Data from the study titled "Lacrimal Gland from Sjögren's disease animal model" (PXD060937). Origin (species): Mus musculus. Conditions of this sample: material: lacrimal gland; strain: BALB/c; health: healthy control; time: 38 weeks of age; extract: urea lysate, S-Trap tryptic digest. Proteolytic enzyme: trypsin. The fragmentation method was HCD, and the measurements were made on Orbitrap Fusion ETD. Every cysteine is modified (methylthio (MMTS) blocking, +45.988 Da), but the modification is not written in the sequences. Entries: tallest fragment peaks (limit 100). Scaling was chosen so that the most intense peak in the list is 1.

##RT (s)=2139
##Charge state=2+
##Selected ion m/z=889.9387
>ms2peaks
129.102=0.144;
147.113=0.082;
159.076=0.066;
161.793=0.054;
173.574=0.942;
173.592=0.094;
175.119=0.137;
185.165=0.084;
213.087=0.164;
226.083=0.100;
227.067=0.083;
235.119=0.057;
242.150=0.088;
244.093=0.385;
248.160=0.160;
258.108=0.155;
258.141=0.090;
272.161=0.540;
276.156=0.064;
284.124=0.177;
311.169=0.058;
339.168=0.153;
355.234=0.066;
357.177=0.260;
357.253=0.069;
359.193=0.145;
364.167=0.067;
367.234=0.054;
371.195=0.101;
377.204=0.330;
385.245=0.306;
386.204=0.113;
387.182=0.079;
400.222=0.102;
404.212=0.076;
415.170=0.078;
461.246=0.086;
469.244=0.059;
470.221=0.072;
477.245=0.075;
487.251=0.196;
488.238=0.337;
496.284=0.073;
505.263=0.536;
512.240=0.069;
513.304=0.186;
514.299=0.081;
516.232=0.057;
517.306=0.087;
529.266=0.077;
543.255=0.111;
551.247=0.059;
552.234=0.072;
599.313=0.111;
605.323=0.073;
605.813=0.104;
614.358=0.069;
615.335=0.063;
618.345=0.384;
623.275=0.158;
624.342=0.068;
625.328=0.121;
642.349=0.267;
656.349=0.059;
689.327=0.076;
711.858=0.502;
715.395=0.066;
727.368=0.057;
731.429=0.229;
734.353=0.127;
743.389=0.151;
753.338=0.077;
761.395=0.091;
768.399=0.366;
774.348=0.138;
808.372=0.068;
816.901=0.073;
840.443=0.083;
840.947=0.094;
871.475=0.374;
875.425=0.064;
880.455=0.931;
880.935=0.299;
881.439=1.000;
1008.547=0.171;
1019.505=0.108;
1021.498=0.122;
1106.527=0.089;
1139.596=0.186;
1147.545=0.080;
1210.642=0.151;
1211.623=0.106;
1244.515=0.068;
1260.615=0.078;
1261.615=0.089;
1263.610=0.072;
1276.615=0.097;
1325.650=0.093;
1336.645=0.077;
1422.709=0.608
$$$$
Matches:
- QDLPDAMKPHEIQEK - 0.99
Modified residues: none
Elemental formula: C76H123N21O26S
Precursor error: -2.3 ppm
Explained intensity: 40%
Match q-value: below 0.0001
From protein: ADP-ribosylation factor 6 (Arf6, P62331)
Residues: 124-138
Protein's organism: Mus musculus
Annotation:
mz,ion
129.10,y1-H2O
147.11,y1
226.08,b2-H2O
227.07,b2-NH3
244.09,b2
276.16,y2
284.12,int. PDA
339.17,b3-H2O
357.18,b3
371.20,int. EIQ
386.20,y3-H2O
404.21,y3
477.25,int. PHEI
517.31,y4
551.25,b5-H2O
552.23,b5-NH3
605.81,y10^2
623.28,b6-NH3
711.86,y12^2
734.35,int. PHEIQE
768.40,y13^2
808.37,b14-NH3^2
880.46,y7
880.94,prec-H2O^2
881.44,prec-NH3^2
1008.55,y8
1139.60,y9
1325.65,y11
1422.71,y12